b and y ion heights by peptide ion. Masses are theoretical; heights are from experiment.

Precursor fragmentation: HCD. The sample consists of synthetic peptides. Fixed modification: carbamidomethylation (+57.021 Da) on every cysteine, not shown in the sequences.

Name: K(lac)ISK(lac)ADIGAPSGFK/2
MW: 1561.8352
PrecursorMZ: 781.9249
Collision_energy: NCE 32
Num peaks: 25
147.113 320 y1
294.181 61 y2
314.207 525 b2
351.203 115 y3
401.239 334 b3
438.235 11 y4
446.232 28 y9(2+)
479.266 129 b8(2+)
535.287 999 y5
563.311 4 b10(2+)
581.809 36 y11(2+)
601.356 48 b4
606.325 328 y6
625.325 7 y12(2+)
663.346 568 y7
672.393 54 b5
776.430 325 y8
787.420 51 b6
891.457 448 y9
900.504 5 b7
962.494 614 y10
1028.562 4 b9
1162.610 251 y11
1249.642 859 y12
1362.726 47 y13

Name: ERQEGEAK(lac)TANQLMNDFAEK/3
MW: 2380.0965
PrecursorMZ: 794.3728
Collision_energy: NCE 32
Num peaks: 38
147.113 494 y1
276.155 270 y2
347.193 309 y3
414.210 155 b3
427.689 11 y7(2+)
494.261 231 y4
500.738 71 b8(2+)
543.252 244 b4
548.261 71 y9(2+)
551.262 190 b9(2+)
586.781 49 b10(2+)
600.274 112 b5
609.288 127 y5
640.801 27 y11(2+)
643.802 97 b11(2+)
691.324 59 y12(2+)
707.831 271 b12(2+)
723.331 257 y6
729.316 421 b6
764.374 109 b13(2+)
800.353 536 b7
829.894 19 b14(2+)
854.371 999 y7
919.933 30 y16(2+)
944.429 16 b16(2+)
967.455 575 y8
984.454 5 y17(2+)
1000.469 380 b8
1053.481 10 b18(2+)
1095.514 127 y9
1101.517 340 b9
1126.534 16 y19(2+)
1172.554 176 b10
1209.557 455 y10
1280.594 127 y11
1286.597 98 b11
1381.642 163 y12
1414.656 41 b12

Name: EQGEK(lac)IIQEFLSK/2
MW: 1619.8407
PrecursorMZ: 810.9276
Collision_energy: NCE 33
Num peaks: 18
147.113 204 y1
234.145 462 y2
258.108 272 b2
315.130 96 b3
347.229 315 y3
444.173 27 b4
494.297 408 y4
623.340 345 y5
644.289 60 b5
751.398 465 y6
757.373 68 b6
864.483 999 y7
870.457 28 b7
977.567 629 y8
1127.558 32 b9
1177.683 338 y9
1306.725 54 y10
1363.747 380 y11

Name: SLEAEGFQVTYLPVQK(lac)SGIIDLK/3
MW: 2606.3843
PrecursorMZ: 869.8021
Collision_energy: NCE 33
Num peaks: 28
147.113 218 y1
201.123 323 b2
260.197 274 y2
330.166 179 b3
375.224 184 y3
401.203 70 b4
488.308 170 y4
530.246 69 b5
537.314 24 y9(2+)
586.848 43 y10(2+)
587.267 59 b6
635.374 330 y11(2+)
658.413 162 y6
691.916 56 y12(2+)
734.336 109 b7
745.445 362 y7
862.394 124 b8
945.562 278 y8
961.463 83 b9
1062.510 73 b10
1073.620 196 y9
1172.688 77 y10
1225.573 26 b11
1269.741 999 y11
1338.658 35 b12
1382.825 123 y12
1545.889 52 y13
1646.936 51 y14

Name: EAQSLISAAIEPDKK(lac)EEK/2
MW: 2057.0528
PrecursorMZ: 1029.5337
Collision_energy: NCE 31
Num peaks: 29
147.113 127 y1
201.087 47 b2
276.155 253 y2
329.146 172 b3
405.198 59 y3
416.178 201 b4
529.262 629 b5
594.311 19 y9(2+)
605.314 104 y4
642.346 644 b6
708.864 137 y12(2+)
727.380 13 b14(2+)
729.378 124 b7
733.409 324 y5
865.465 191 y15(2+)
871.452 87 b9
945.489 700 y7
965.012 100 y17(2+)
1074.531 524 y8
1113.579 92 b11
1187.615 164 y9
1258.652 576 y10
1325.658 55 b13
1329.690 164 y11
1416.722 999 y12
1529.806 426 y13
1642.890 73 y14
1653.869 36 b15
1729.922 37 y15

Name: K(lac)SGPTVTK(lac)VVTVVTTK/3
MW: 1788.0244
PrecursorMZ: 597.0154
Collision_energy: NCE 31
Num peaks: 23
147.113 962 y1
173.092 49 b3(2+)
248.160 222 y2
274.176 20 y5(2+)
288.155 114 b2
349.208 425 y3
372.200 295 b7(2+)
374.234 26 y7(2+)
442.230 211 b4
448.277 204 y4
472.258 59 b8(2+)
523.826 39 y9(2+)
543.277 103 b5
547.345 337 y5
574.350 214 y10(2+)
642.346 286 b6
648.393 563 y6
747.461 999 y7
846.529 682 y8
943.509 360 b8
1042.578 150 b9
1046.646 63 y9
1147.693 63 y10

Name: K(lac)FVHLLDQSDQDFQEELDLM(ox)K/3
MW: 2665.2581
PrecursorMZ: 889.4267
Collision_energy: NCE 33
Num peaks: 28
147.113 270 y1
294.148 624 y2
348.192 224 b2
407.232 461 y3
447.260 226 b3
463.261 197 b7(2+)
522.259 656 y4
527.290 198 b8(2+)
570.806 113 b9(2+)
584.319 595 b4
628.320 116 b10(2+)
635.343 395 y5
692.349 44 b11(2+)
697.403 800 b5
749.862 102 b12(2+)
764.386 416 y6
810.487 841 b6
893.428 661 y7
925.514 999 b7
1021.487 312 y8
1053.573 572 b8
1140.605 240 b9
1168.555 235 y9
1255.632 450 b10
1283.582 177 y10
1383.690 112 b11
1498.717 311 b12
1645.786 92 b13